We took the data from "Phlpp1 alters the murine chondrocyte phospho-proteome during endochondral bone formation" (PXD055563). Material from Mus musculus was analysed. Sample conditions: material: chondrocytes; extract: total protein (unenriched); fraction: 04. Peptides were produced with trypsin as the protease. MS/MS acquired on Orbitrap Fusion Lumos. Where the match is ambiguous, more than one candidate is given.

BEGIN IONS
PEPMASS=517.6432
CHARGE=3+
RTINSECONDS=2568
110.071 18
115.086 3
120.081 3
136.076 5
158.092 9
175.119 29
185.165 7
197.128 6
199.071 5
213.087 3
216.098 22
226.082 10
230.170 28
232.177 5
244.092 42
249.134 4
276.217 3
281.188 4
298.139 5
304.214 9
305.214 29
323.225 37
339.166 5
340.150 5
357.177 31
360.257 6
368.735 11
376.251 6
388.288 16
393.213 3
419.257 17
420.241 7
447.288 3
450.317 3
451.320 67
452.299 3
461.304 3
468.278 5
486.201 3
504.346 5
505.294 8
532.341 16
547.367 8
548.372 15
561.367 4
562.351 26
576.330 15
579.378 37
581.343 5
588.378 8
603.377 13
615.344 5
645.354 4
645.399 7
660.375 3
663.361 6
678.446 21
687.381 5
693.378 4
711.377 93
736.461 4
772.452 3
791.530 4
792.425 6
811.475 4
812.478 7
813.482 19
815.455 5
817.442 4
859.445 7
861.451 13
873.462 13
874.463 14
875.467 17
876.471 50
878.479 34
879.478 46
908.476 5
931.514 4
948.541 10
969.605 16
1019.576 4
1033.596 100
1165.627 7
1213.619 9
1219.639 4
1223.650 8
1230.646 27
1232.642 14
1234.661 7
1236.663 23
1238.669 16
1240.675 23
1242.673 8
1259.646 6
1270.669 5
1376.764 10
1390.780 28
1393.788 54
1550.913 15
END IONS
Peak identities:
  158.092 y1-NH3+
  175.119 y1+
  304.214 y2++
  305.214 intact tag
  368.735 y3++
  419.257 b1+
  504.346 a2+
  532.341 b2+
  603.377 b3+
  736.461 y3+
  815.455 b5+
  931.514 y5-NH3+
  948.541 y5+
  1019.576 y6+
  1550.913 prec+
Ranking:
1. [+304.2071]-NLAPDEK[+304.2071]R (prob. 90%)
Mods: a TMTpro tag on the N-terminus and a TMTpro tag on K7
Molecular formula: C55[13C]14H117N15[15N]4O20
Precursor mass error: +0.3 ppm
Organism: Mus musculus